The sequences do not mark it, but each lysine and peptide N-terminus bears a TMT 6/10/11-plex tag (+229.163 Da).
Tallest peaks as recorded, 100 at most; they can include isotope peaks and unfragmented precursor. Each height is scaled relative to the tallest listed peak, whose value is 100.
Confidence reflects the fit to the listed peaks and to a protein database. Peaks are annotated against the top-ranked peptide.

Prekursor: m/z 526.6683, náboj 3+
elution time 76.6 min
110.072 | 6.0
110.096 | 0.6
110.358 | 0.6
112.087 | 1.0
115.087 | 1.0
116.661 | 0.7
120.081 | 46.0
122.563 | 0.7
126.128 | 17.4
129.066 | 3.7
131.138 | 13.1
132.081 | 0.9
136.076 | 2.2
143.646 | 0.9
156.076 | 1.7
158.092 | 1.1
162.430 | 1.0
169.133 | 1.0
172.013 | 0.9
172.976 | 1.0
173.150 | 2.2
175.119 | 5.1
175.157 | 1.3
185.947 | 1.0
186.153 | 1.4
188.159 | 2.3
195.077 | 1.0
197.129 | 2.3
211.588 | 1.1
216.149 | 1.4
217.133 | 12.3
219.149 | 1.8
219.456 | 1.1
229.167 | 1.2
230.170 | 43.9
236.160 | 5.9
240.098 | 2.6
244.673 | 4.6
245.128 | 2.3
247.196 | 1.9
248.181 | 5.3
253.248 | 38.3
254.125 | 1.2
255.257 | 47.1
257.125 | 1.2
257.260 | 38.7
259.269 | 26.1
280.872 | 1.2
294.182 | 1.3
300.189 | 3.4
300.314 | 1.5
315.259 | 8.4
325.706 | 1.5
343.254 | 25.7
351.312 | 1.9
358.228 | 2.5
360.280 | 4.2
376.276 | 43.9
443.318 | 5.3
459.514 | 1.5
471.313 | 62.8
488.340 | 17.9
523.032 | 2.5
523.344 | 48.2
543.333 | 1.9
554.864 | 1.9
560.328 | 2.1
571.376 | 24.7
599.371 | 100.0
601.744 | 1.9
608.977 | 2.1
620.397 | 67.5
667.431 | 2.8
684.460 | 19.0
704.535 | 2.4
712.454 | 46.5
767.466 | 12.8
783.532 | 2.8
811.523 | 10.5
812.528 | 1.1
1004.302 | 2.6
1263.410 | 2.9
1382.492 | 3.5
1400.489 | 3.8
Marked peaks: 376.28 (y1) | 523.34 (y2) | 620.40 (y3) | 767.47 (y4) | 343.25 (b1) | 471.31 (b2) | 599.37 (b3) | 712.45 (b4) | 811.52 (b5) | 315.26 (a1) | 443.32 (a2) | 571.38 (a3) | 684.46 (a4) | 783.53 (a5) | 217.13 (int FP-CO) | 245.13 (int FP) | 257.13 (int QQ) | 120.08 (immonium F) | 230.17 (intact tag) | 126.13 (reporter ion) | 131.14 (reporter ion) | 812.53 (b5 iso1)
Peptide: LQQIVFPFK (99%)
Mods: only the fixed ones; Precursor mass error: +5.3 ppm; Explained intensity: 68%; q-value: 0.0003; Neutral mass: 1576.983 Da; Residues whose order the peaks leave open: none

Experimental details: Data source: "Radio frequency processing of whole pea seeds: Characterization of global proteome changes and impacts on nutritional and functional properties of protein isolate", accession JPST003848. Organism(s): Lathyrus oleraceus subsp. oleraceus. Conditions of this sample: material: seed protein isolate. Proteolysis was carried out with trypsin. The measurements were made on Q Exactive.